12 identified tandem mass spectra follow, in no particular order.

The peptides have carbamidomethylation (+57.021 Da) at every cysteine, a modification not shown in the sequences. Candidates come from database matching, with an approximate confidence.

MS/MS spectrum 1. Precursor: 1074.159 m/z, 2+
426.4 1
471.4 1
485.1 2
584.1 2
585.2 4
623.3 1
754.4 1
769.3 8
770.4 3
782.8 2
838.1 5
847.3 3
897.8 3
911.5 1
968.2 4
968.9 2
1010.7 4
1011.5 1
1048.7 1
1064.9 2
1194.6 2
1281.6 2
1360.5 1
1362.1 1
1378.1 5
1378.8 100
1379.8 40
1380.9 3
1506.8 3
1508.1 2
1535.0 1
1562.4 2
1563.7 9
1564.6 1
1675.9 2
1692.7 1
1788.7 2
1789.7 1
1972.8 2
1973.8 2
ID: VLLEEGKPSLALQAILLAIR (secure, 99%)
Mods: none
Chemical formula: C99H175N25O27
Share of listed intensity explained: 78%
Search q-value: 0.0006
Neutral mass: 2146.303 Da
Fragment annotation:
426.4 1 unknown
471.4 1 unknown
485.1 2 unknown
584.1 2 b5
585.2 4 y5
623.3 1 unknown
754.4 1 unknown
769.3 8 b7 or y7
770.4 3 unknown
782.8 2 y15 2+
838.1 5 unknown
847.3 3 y16 2+
897.8 3 unknown
911.5 1 unknown
968.2 4 y18 2+
968.9 2 unknown
1010.7 4 y9
1011.5 1 y9 isotope
1048.7 1 unknown
1064.9 2 unknown
1194.6 2 unknown
1281.6 2 unknown
1360.5 1 unknown
1362.1 1 unknown
1378.1 5 unknown
1378.8 100 y13
1379.8 40 y13 isotope
1380.9 3 unknown
1506.8 3 y14
1508.1 2 unknown
1535.0 1 unknown
1562.4 2 unknown
1563.7 9 y15
1564.6 1 y15 isotope
1675.9 2 unknown
1692.7 1 unknown
1788.7 2 unknown
1789.7 1 unknown
1972.8 2 b19
1973.8 2 b19 isotope

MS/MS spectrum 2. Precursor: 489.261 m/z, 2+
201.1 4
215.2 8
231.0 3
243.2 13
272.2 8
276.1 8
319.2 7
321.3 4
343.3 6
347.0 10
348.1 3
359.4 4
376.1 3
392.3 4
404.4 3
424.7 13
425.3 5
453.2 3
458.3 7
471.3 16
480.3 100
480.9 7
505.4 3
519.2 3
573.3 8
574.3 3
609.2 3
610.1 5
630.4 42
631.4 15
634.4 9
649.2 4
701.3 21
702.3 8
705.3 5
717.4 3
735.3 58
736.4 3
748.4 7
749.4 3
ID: LETELASSK (secure, 99%)
Mods: none
Chemical formula: C41H72N10O17
Share of listed intensity explained: 47%
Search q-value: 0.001
Neutral mass: 976.507 Da
Fragment annotation:
201.1 4 unknown
215.2 8 a2
231.0 3 unknown
243.2 13 b2
272.2 8 unknown
276.1 8 unknown
319.2 7 unknown
321.3 4 y3
343.3 6 unknown
347.0 10 unknown
348.1 3 unknown
359.4 4 unknown
376.1 3 unknown
392.3 4 y4
404.4 3 unknown
424.7 13 unknown
425.3 5 unknown
453.2 3 unknown
458.3 7 unknown
471.3 16 unknown
480.3 100 precursor-H2O 2+
480.9 7 unknown
505.4 3 y5
519.2 3 unknown
573.3 8 unknown
574.3 3 unknown
609.2 3 unknown
610.1 5 unknown
630.4 42 unknown
631.4 15 unknown
634.4 9 y6
649.2 4 unknown
701.3 21 unknown
702.3 8 unknown
705.3 5 unknown
717.4 3 y7-H2O
735.3 58 y7
736.4 3 y7 isotope
748.4 7 unknown
749.4 3 unknown

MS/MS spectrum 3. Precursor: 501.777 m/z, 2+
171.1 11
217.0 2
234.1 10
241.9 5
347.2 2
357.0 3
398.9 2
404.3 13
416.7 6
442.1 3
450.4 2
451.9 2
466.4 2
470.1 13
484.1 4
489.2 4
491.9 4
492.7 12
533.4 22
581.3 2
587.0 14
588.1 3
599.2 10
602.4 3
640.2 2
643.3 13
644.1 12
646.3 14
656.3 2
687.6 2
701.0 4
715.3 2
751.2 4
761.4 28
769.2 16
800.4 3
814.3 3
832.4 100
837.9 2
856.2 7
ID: GIADIEGLSK (secure, 99%)
Mods: none
Chemical formula: C43H75N11O16
Share of listed intensity explained: 75%
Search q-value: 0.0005
Neutral mass: 1001.539 Da
Fragment annotation:
171.1 11 b2
217.0 2 unknown
234.1 10 y2
241.9 5 unknown
347.2 2 y3
357.0 3 b4
398.9 2 unknown
404.3 13 y4
416.7 6 y8 2+
442.1 3 unknown
450.4 2 unknown
451.9 2 unknown
466.4 2 unknown
470.1 13 b5
484.1 4 unknown
489.2 4 unknown
491.9 4 unknown
492.7 12 precursor-H2O 2+
533.4 22 y5
581.3 2 b6-H2O
587.0 14 unknown
588.1 3 unknown
599.2 10 b6
602.4 3 unknown
640.2 2 unknown
643.3 13 unknown
644.1 12 unknown
646.3 14 y6
656.3 2 b7
687.6 2 unknown
701.0 4 unknown
715.3 2 unknown
751.2 4 b8-H2O
761.4 28 y7
769.2 16 b8
800.4 3 unknown
814.3 3 y8-H2O
832.4 100 y8
837.9 2 unknown
856.2 7 b9

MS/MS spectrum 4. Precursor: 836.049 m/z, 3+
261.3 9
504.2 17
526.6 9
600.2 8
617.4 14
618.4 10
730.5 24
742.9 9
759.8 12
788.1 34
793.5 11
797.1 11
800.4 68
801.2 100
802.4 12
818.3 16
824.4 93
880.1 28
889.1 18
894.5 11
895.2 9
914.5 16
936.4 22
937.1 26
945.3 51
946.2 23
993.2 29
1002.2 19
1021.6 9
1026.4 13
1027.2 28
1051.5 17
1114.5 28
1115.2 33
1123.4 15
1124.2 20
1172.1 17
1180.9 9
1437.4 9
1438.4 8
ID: ETSHYTSSEGNMMHIALLGADNK (secure, 99%)
Mods: none
Chemical formula: C104H164N30O38S2
Share of listed intensity explained: 51%
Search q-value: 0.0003
Neutral mass: 2505.125 Da
Fragment annotation:
261.3 9 y2
504.2 17 y5
526.6 9 y10 2+
600.2 8 b5-H2O or y6-NH3
617.4 14 y6
618.4 10 unknown
730.5 24 y7 or y20 3+
742.9 9 y14 2+
759.8 12 unknown
788.1 34 unknown
793.5 11 unknown
797.1 11 b14 2+
800.4 68 unknown
801.2 100 y8
802.4 12 unknown
818.3 16 unknown
824.4 93 unknown
880.1 28 b16-H2O 2+
889.1 18 b16 2+
894.5 11 y17 2+
895.2 9 unknown
914.5 16 y9
936.4 22 unknown
937.1 26 unknown
945.3 51 y18 2+ or b17 2+
946.2 23 unknown
993.2 29 b18-H2O 2+
1002.2 19 b18 2+
1021.6 9 b19-H2O 2+
1026.4 13 y19 2+
1027.2 28 unknown
1051.5 17 y10
1114.5 28 b21-H2O 2+
1115.2 33 unknown
1123.4 15 b21 2+
1124.2 20 unknown
1172.1 17 unknown
1180.9 9 b22 2+
1437.4 9 unknown
1438.4 8 unknown

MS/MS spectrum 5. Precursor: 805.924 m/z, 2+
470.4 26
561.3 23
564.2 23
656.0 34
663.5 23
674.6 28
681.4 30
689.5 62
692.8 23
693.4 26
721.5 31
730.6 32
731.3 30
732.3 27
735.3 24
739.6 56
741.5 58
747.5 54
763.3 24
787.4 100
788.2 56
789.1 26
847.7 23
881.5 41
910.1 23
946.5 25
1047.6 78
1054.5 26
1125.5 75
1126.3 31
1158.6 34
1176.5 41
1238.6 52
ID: [Gln->pyro-Glu]-QPLLETPGEVFELR (probable, 90%)
Mods: cyclisation to pyroglutamate on the N-terminus
Chemical formula: C74H115N17O23
Share of listed intensity explained: 15%
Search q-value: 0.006
Neutral mass: 1609.833 Da
Fragment annotation:
470.4 26 unknown
561.3 23 unknown
564.2 23 y4 or b5
656.0 34 unknown
663.5 23 y5
674.6 28 unknown
681.4 30 unknown
689.5 62 unknown
692.8 23 unknown
693.4 26 unknown
721.5 31 unknown
730.6 32 unknown
731.3 30 unknown
732.3 27 unknown
735.3 24 unknown
739.6 56 unknown
741.5 58 unknown
747.5 54 unknown
763.3 24 unknown
787.4 100 unknown
788.2 56 unknown
789.1 26 unknown
847.7 23 unknown
881.5 41 unknown
910.1 23 unknown
946.5 25 y8
1047.6 78 y9
1054.5 26 unknown
1125.5 75 unknown
1126.3 31 unknown
1158.6 34 unknown
1176.5 41 y10
1238.6 52 unknown

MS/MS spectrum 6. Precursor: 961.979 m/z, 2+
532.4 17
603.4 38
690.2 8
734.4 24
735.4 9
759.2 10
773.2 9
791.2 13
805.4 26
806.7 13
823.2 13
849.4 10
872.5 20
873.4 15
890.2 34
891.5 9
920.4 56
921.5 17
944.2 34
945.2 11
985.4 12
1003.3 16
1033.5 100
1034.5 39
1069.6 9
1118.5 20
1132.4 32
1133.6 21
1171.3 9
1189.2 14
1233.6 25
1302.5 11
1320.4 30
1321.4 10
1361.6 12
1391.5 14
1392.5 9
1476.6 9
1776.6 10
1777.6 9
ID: IFDADQTVLDAMANTGIK (secure, 99%)
Mods: none
Chemical formula: C83H135N21O29S
Share of listed intensity explained: 84%
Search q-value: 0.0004
Neutral mass: 1921.943 Da
Fragment annotation:
532.4 17 y5
603.4 38 y6
690.2 8 b6
734.4 24 y7
735.4 9 y7 isotope
759.2 10 unknown
773.2 9 b7-H2O
791.2 13 b7
805.4 26 y8
806.7 13 unknown
823.2 13 unknown
849.4 10 unknown
872.5 20 b8-H2O
873.4 15 unknown
890.2 34 b8
891.5 9 unknown
920.4 56 y9
921.5 17 y9 isotope
944.2 34 unknown
945.2 11 unknown
985.4 12 b9-H2O
1003.3 16 b9
1033.5 100 y10
1034.5 39 y10 isotope
1069.6 9 unknown
1118.5 20 b10
1132.4 32 y11
1133.6 21 y11 isotope
1171.3 9 b11-H2O
1189.2 14 b11
1233.6 25 y12
1302.5 11 b12-H2O
1320.4 30 b12
1321.4 10 b12 isotope
1361.6 12 y13
1391.5 14 b13
1392.5 9 b13 isotope
1476.6 9 y14
1776.6 10 b17
1777.6 9 b17 isotope

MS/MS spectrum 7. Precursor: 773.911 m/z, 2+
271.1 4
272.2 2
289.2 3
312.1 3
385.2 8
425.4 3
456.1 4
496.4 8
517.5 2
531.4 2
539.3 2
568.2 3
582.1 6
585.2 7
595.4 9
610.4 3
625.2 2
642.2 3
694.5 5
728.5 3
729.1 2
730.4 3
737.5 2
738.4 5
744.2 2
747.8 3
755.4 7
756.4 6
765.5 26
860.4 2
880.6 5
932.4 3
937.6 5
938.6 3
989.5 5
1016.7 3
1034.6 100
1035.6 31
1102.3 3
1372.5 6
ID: [Gln->pyro-Glu]-QLCKPGDAVVALHR (secure, 99%)
Mods: cyclisation to pyroglutamate on the N-terminus
Chemical formula: C67H111N21O19S
Share of listed intensity explained: 61%
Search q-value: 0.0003
Neutral mass: 1545.807 Da
Fragment annotation:
271.1 4 unknown
272.2 2 unknown
289.2 3 unknown
312.1 3 y2
385.2 8 b3
425.4 3 y3
456.1 4 unknown
496.4 8 y4 or b4-NH3
517.5 2 unknown
531.4 2 unknown
539.3 2 unknown
568.2 3 unknown
582.1 6 unknown
585.2 7 unknown
595.4 9 y5
610.4 3 b5
625.2 2 unknown
642.2 3 unknown
694.5 5 y6
728.5 3 unknown
729.1 2 unknown
730.4 3 unknown
737.5 2 unknown
738.4 5 unknown
744.2 2 unknown
747.8 3 unknown
755.4 7 unknown
756.4 6 unknown
765.5 26 unknown
860.4 2 unknown
880.6 5 y8
932.4 3 unknown
937.6 5 y9
938.6 3 y9 isotope
989.5 5 unknown
1016.7 3 y10-H2O
1034.6 100 y10
1035.6 31 y10 isotope
1102.3 3 unknown
1372.5 6 unknown

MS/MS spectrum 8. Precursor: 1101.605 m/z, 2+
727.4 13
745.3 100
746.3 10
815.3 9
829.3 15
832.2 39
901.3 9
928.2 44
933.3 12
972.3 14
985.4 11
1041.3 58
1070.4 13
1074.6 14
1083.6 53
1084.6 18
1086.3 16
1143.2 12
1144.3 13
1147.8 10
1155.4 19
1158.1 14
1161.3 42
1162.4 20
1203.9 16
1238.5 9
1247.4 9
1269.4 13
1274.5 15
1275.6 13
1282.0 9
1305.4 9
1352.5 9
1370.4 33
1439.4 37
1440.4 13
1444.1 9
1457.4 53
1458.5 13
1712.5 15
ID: LIAAYLLAVLGGNTSPSADDIK (probable, 90%)
Mods: none
Chemical formula: C99H164N24O32
Share of listed intensity explained: 70%
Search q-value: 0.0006
Neutral mass: 2201.195 Da
Fragment annotation:
727.4 13 unknown
745.3 100 y7
746.3 10 y7 isotope
815.3 9 unknown
829.3 15 b8
832.2 39 y8
901.3 9 unknown
928.2 44 b9
933.3 12 y9
972.3 14 unknown
985.4 11 unknown
1041.3 58 b10
1070.4 13 unknown
1074.6 14 unknown
1083.6 53 unknown
1084.6 18 unknown
1086.3 16 y11-H2O
1143.2 12 y12-H2O
1144.3 13 unknown
1147.8 10 unknown
1155.4 19 b12
1158.1 14 unknown
1161.3 42 y12
1162.4 20 y12 isotope
1203.9 16 unknown
1238.5 9 unknown
1247.4 9 unknown
1269.4 13 b13
1274.5 15 y13
1275.6 13 y13 isotope
1282.0 9 unknown
1305.4 9 unknown
1352.5 9 b14-H2O
1370.4 33 b14
1439.4 37 b15-H2O
1440.4 13 b15-H2O isotope
1444.1 9 unknown
1457.4 53 b15
1458.5 13 b15 isotope
1712.5 15 b18

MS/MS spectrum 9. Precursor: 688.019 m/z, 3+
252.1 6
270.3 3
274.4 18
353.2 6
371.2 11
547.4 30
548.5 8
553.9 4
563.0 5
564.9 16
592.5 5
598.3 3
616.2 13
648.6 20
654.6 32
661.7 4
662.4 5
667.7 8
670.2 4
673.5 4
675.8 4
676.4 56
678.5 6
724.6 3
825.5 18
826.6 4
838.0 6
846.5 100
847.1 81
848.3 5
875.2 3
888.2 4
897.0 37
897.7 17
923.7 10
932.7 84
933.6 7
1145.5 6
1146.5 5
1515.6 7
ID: TPATPFFFNTLYDPFRK (probable, 90%)
Mods: none
Chemical formula: C101H140N22O25
Share of listed intensity explained: 66%
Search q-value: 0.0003
Neutral mass: 2061.035 Da
Fragment annotation:
252.1 6 b3-H2O
270.3 3 b3
274.4 18 y4 2+
353.2 6 b4-H2O
371.2 11 b4
547.4 30 y4
548.5 8 y4 isotope
553.9 4 b10-H2O 2+
563.0 5 b10 2+
564.9 16 y13 3+
592.5 5 unknown
598.3 3 unknown
616.2 13 y15-H2O 3+
648.6 20 y16-H2O 3+
654.6 32 y16 3+
661.7 4 unknown
662.4 5 y5
667.7 8 unknown
670.2 4 unknown
673.5 4 unknown
675.8 4 unknown
676.4 56 unknown
678.5 6 unknown
724.6 3 y11 2+
825.5 18 y6
826.6 4 y6 isotope
838.0 6 unknown
846.5 100 y13 2+
847.1 81 unknown
848.3 5 unknown
875.2 3 unknown
888.2 4 y14-H2O 2+
897.0 37 y14 2+
897.7 17 unknown
923.7 10 y15-H2O 2+
932.7 84 y15 2+
933.6 7 unknown
1145.5 6 unknown
1146.5 5 unknown
1515.6 7 b13

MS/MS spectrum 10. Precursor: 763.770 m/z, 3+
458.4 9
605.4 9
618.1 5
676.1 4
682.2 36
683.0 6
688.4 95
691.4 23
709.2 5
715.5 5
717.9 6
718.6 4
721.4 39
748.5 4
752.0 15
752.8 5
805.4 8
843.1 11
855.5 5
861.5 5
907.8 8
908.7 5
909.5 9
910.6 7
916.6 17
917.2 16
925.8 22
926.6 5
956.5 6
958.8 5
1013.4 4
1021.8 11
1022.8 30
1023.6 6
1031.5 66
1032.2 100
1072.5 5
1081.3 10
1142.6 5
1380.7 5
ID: KVPDKLLDHTSVTHLFPITK (secure, 99%)
Mods: none
Chemical formula: C106H173N27O29
Share of listed intensity explained: 63%
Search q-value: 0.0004
Neutral mass: 2288.288 Da
Fragment annotation:
458.4 9 y4
605.4 9 y5
618.1 5 b11 2+
676.1 4 unknown
682.2 36 unknown
683.0 6 unknown
688.4 95 y18 3+
691.4 23 y12 2+
709.2 5 unknown
715.5 5 unknown
717.9 6 b13 2+
718.6 4 y6
721.4 39 y19 3+
748.5 4 y13 2+
752.0 15 unknown
752.8 5 unknown
805.4 8 y14 2+
843.1 11 b15 2+
855.5 5 y7
861.5 5 y15 2+
907.8 8 unknown
908.7 5 unknown
909.5 9 b8
910.6 7 unknown
916.6 17 b16 2+ or y16-H2O 2+
917.2 16 unknown
925.8 22 y16 2+
926.6 5 unknown
956.5 6 y8
958.8 5 unknown
1013.4 4 unknown
1021.8 11 b18 2+
1022.8 30 y18-H2O 2+
1023.6 6 unknown
1031.5 66 y18 2+
1032.2 100 unknown
1072.5 5 unknown
1081.3 10 y19 2+
1142.6 5 y10
1380.7 5 y12

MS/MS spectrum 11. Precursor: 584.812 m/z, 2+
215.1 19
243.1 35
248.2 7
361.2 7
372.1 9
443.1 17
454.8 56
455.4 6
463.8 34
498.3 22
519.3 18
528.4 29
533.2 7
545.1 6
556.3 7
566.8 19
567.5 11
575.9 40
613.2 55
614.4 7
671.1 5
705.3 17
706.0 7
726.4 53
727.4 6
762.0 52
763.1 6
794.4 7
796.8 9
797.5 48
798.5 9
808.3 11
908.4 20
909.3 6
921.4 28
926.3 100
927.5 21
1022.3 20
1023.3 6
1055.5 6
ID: LEEAIDHLTK (secure, 99%)
Mods: none
Chemical formula: C51H85N13O18
Share of listed intensity explained: 81%
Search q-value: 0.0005
Neutral mass: 1167.609 Da
Fragment annotation:
215.1 19 a2
243.1 35 b2
248.2 7 y2
361.2 7 y3
372.1 9 b3
443.1 17 b4
454.8 56 y8-H2O 2+
455.4 6 unknown
463.8 34 y8 2+
498.3 22 y4
519.3 18 y9-H2O 2+
528.4 29 y9 2+
533.2 7 unknown
545.1 6 unknown
556.3 7 b5
566.8 19 unknown
567.5 11 unknown
575.9 40 precursor-H2O 2+
613.2 55 y5
614.4 7 y5 isotope
671.1 5 unknown
705.3 17 unknown
706.0 7 unknown
726.4 53 y6
727.4 6 y6 isotope
762.0 52 unknown
763.1 6 unknown
794.4 7 unknown
796.8 9 unknown
797.5 48 y7
798.5 9 y7 isotope
808.3 11 b7
908.4 20 y8-H2O
909.3 6 unknown
921.4 28 b8
926.3 100 y8
927.5 21 y8 isotope
1022.3 20 b9
1023.3 6 b9 isotope
1055.5 6 y9

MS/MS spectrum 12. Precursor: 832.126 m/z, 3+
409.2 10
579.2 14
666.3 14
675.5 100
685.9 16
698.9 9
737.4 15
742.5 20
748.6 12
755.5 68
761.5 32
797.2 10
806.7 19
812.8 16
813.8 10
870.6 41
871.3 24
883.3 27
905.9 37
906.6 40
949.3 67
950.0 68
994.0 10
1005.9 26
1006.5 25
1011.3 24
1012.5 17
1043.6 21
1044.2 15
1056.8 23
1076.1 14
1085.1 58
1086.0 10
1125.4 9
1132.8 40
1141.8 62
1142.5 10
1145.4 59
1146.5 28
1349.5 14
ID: LVIGTLSADKFPQIQFDLVFDK (secure, 99%)
Mods: none
Chemical formula: C118H184N26O33
Share of listed intensity explained: 76%
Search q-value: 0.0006
Neutral mass: 2493.356 Da
Fragment annotation:
409.2 10 y3
579.2 14 b6-H2O
666.3 14 b7-H2O or y11-H2O 2+
675.5 100 y11 2+
685.9 16 b13 2+
698.9 9 unknown
737.4 15 b8-H2O
742.5 20 b14 2+
748.6 12 y12 2+
755.5 68 b8
761.5 32 y20 3+
797.2 10 unknown
806.7 19 b15 2+
812.8 16 y13 2+
813.8 10 unknown
870.6 41 y14 2+
871.3 24 unknown
883.3 27 y7
905.9 37 y15 2+
906.6 40 unknown
949.3 67 y16 2+
950.0 68 unknown
994.0 10 b18 2+
1005.9 26 y17 2+
1006.5 25 unknown
1011.3 24 y8
1012.5 17 y8 isotope
1043.6 21 b19 2+
1044.2 15 unknown
1056.8 23 y18 2+
1076.1 14 y19-H2O 2+
1085.1 58 y19 2+
1086.0 10 unknown
1125.4 9 unknown
1132.8 40 unknown
1141.8 62 y20 2+
1142.5 10 unknown
1145.4 59 b11
1146.5 28 b11 isotope
1349.5 14 y11

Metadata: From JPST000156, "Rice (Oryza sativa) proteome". The sample is from Oryza sativa. Tryptic digests of cultured rice cell proteins, optionally fractionated by SCX or IEF; nanoLC-MS/MS on an LTQ Orbitrap hybrid ion trap-orbitrap. Cleavage enzyme: trypsin. These spectra were measured on LTQ Orbitrap. Fragment masses are of low resolution, good to about 0.5 m/z.